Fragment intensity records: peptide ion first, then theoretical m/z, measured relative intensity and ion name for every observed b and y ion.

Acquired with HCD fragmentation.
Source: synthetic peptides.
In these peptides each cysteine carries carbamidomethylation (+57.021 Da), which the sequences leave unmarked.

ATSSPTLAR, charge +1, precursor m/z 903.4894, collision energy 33
m/z: 173.092; Int: 0.06 "b2"
m/z: 175.119; Int: 1.00 "y1"
m/z: 246.156; Int: 0.11 "y2"
m/z: 347.156; Int: 0.14 "b4"
m/z: 359.240; Int: 0.14 "y3"
m/z: 545.257; Int: 0.11 "b6"
m/z: 557.341; Int: 0.33 "y5"
m/z: 644.373; Int: 0.16 "y6"
m/z: 658.341; Int: 0.12 "b7"
m/z: 731.405; Int: 0.07 "y7"

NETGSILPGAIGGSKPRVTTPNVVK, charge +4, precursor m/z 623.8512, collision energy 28
m/z: 147.113; Int: 0.05 "y1"
m/z: 173.128; Int: 0.02 "y3(2+)"
m/z: 230.150; Int: 0.01 "y4(2+)"
m/z: 244.093; Int: 0.40 "b2"
m/z: 246.181; Int: 0.02 "y2"
m/z: 345.140; Int: 0.09 "b3"
m/z: 345.250; Int: 0.01 "y3"
m/z: 402.162; Int: 0.01 "b4"
m/z: 461.609; Int: 0.01 "y13(3+)"
m/z: 480.616; Int: 0.03 "y14(3+)"
m/z: 489.194; Int: 0.02 "b5"
m/z: 518.310; Int: 0.05 "y15(3+)"
m/z: 541.990; Int: 0.01 "y16(3+)"
m/z: 555.835; Int: 0.02 "y10(2+)"
m/z: 556.345; Int: 0.01 "y5"
m/z: 560.997; Int: 0.02 "y17(3+)"
m/z: 593.348; Int: 0.92 "y18(3+)"
m/z: 602.278; Int: 0.04 "b6"
m/z: 631.042; Int: 0.29 "y19(3+)"
m/z: 646.353; Int: 0.01 "b20(3+)"
m/z: 663.399; Int: 0.01 "y12(2+)"
m/z: 668.737; Int: 0.04 "y20(3+)"
m/z: 691.909; Int: 0.06 "y13(2+)"
m/z: 697.748; Int: 0.05 "y21(3+)"
m/z: 715.362; Int: 0.03 "b7"
m/z: 716.755; Int: 0.14 "y22(3+)"
m/z: 720.420; Int: 0.32 "y14(2+)"
m/z: 750.437; Int: 0.25 "y23(3+)"
m/z: 776.962; Int: 0.10 "y15(2+)"
m/z: 782.764; Int: 0.01 "b24(3+)"
m/z: 812.481; Int: 0.03 "y16(2+)"
m/z: 840.991; Int: 0.10 "y17(2+)"
m/z: 889.518; Int: 1.00 "y18(2+)"
m/z: 940.473; Int: 0.02 "b10"
m/z: 946.060; Int: 0.12 "y19(2+)"
m/z: 1002.602; Int: 0.02 "y20(2+)"

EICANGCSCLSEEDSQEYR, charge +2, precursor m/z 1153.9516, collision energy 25
m/z: 338.182; Int: 0.41 "y2"
m/z: 403.165; Int: 0.15 "b3"
m/z: 467.225; Int: 0.18 "y3"
m/z: 682.315; Int: 0.23 "y5"
m/z: 797.342; Int: 0.26 "y6"
m/z: 926.385; Int: 0.23 "y7"
m/z: 1032.888; Int: 0.50 "y17(2+)"
m/z: 1055.428; Int: 0.24 "y8"
m/z: 1142.460; Int: 1.00 "y9"
m/z: 1255.544; Int: 0.16 "y10"
m/z: 1415.574; Int: 0.20 "y11"
m/z: 1502.606; Int: 0.25 "y12"
m/z: 1719.658; Int: 0.24 "y14"

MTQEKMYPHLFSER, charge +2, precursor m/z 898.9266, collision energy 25
m/z: 490.197; Int: 0.22 "b4"
m/z: 538.262; Int: 0.23 "y4"
m/z: 618.292; Int: 0.16 "b5"
m/z: 651.346; Int: 0.17 "y5"
m/z: 749.332; Int: 0.45 "b6"
m/z: 833.406; Int: 0.26 "y13(2+)"
m/z: 885.458; Int: 1.00 "y7"
m/z: 912.395; Int: 0.60 "b7"
m/z: 1048.521; Int: 0.74 "y8"
m/z: 1179.562; Int: 0.58 "y9"
m/z: 1622.734; Int: 0.16 "b13"

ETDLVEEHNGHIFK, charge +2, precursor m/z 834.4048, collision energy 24
m/z: 147.113; Int: 0.17 "y1"
m/z: 294.181; Int: 0.74 "y2"
m/z: 346.124; Int: 0.46 "b3"
m/z: 407.265; Int: 0.12 "y3"
m/z: 459.209; Int: 0.53 "b4"
m/z: 544.324; Int: 0.13 "y4"
m/z: 555.770; Int: 0.11 "y9(2+)"
m/z: 558.277; Int: 0.25 "b5"
m/z: 605.304; Int: 0.12 "y10(2+)"
m/z: 631.276; Int: 0.27 "b11(2+)"
m/z: 661.846; Int: 0.55 "y11(2+)"
m/z: 687.320; Int: 0.09 "b6"
m/z: 687.818; Int: 0.39 "b12(2+)"
m/z: 715.389; Int: 0.24 "y6"
m/z: 719.360; Int: 0.35 "y12(2+)"
m/z: 761.352; Int: 0.42 "b13(2+)"
m/z: 769.884; Int: 0.25 "y13(2+)"
m/z: 852.448; Int: 0.44 "y7"
m/z: 953.421; Int: 0.10 "b8"
m/z: 981.490; Int: 0.46 "y8"
m/z: 1110.533; Int: 1.00 "y9"
m/z: 1124.485; Int: 0.10 "b10"
m/z: 1209.601; Int: 0.46 "y10"
m/z: 1261.544; Int: 0.19 "b11"
m/z: 1374.628; Int: 0.38 "b12"
m/z: 1437.712; Int: 0.12 "y12"

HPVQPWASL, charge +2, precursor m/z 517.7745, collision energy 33
m/z: 110.071; Int: 0.19 "imm(H)"
m/z: 132.102; Int: 0.85 "y1"
m/z: 219.134; Int: 1.00 "y2"
m/z: 231.627; Int: 0.06 "b4(2+)"
m/z: 235.119; Int: 0.31 "b2"
m/z: 290.171; Int: 0.05 "y3"
m/z: 334.187; Int: 0.10 "b3"
m/z: 373.193; Int: 0.14 "b6(2+)"
m/z: 408.711; Int: 0.04 "b7(2+)"
m/z: 452.227; Int: 0.15 "b8(2+)"
m/z: 462.246; Int: 0.76 "b4"
m/z: 559.299; Int: 0.15 "b5"
m/z: 573.303; Int: 0.06 "y5"
m/z: 745.378; Int: 0.23 "b6"
m/z: 816.415; Int: 0.35 "b7"
m/z: 903.447; Int: 0.20 "b8"

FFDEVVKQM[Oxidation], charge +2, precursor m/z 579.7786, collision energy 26
m/z: 166.053; Int: 0.07 "y1"
m/z: 294.112; Int: 0.10 "y2"
m/z: 295.144; Int: 0.32 "b2"
m/z: 410.171; Int: 0.21 "b3"
m/z: 422.207; Int: 0.38 "y3"
m/z: 432.710; Int: 0.01 "y7(2+)"
m/z: 506.244; Int: 0.06 "y8(2+)"
m/z: 521.275; Int: 0.54 "y4"
m/z: 539.214; Int: 0.16 "b4"
m/z: 620.344; Int: 0.28 "y5"
m/z: 638.282; Int: 0.13 "b5"
m/z: 737.350; Int: 0.05 "b6"
m/z: 749.386; Int: 0.22 "y6"
m/z: 864.413; Int: 1.00 "y7"
m/z: 993.504; Int: 0.05 "b8"
m/z: 1011.482; Int: 0.12 "y8"

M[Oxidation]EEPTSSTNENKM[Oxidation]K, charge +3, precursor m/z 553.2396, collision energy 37
m/z: 147.113; Int: 0.22 "y1"
m/z: 277.085; Int: 1.00 "b2"
m/z: 294.148; Int: 0.48 "y2"
m/z: 390.189; Int: 0.12 "y6(2+)"
m/z: 406.128; Int: 0.91 "b3"
m/z: 422.243; Int: 0.13 "y3"
m/z: 440.713; Int: 0.13 "y7(2+)"
m/z: 484.229; Int: 0.24 "y8(2+)"
m/z: 527.745; Int: 0.38 "y9(2+)"
m/z: 536.286; Int: 0.38 "y4"
m/z: 578.269; Int: 0.33 "y10(2+)"
m/z: 626.796; Int: 0.85 "y11(2+)"
m/z: 665.329; Int: 0.30 "y5"
m/z: 779.372; Int: 0.35 "y6"
m/z: 880.419; Int: 0.25 "y7"
m/z: 967.451; Int: 0.23 "y8"
m/z: 1054.483; Int: 0.40 "y9"
m/z: 1155.531; Int: 0.16 "y10"

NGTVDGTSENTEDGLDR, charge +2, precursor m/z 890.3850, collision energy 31
m/z: 172.072; Int: 0.18 "b2"
m/z: 175.119; Int: 0.20 "y1"
m/z: 273.119; Int: 0.40 "b3"
m/z: 290.146; Int: 0.10 "y2"
m/z: 372.188; Int: 0.03 "b4"
m/z: 403.230; Int: 0.02 "y3"
m/z: 460.251; Int: 0.59 "y4"
m/z: 487.215; Int: 0.06 "b5"
m/z: 575.278; Int: 0.20 "y5"
m/z: 645.284; Int: 0.02 "b7"
m/z: 647.281; Int: 0.02 "y12(2+)"
m/z: 704.321; Int: 0.15 "y6"
m/z: 704.795; Int: 0.02 "y13(2+)"
m/z: 754.329; Int: 0.03 "y14(2+)"
m/z: 805.369; Int: 0.20 "y7"
m/z: 833.364; Int: 0.01 "y16(2+)"
m/z: 919.412; Int: 0.35 "y8"
m/z: 1048.454; Int: 0.26 "y9"
m/z: 1135.486; Int: 0.73 "y10"
m/z: 1236.534; Int: 0.27 "y11"
m/z: 1293.555; Int: 0.73 "y12"
m/z: 1408.582; Int: 1.00 "y13"
m/z: 1490.624; Int: 0.03 "b15"
m/z: 1507.651; Int: 0.32 "y14"
m/z: 1608.698; Int: 0.02 "y15"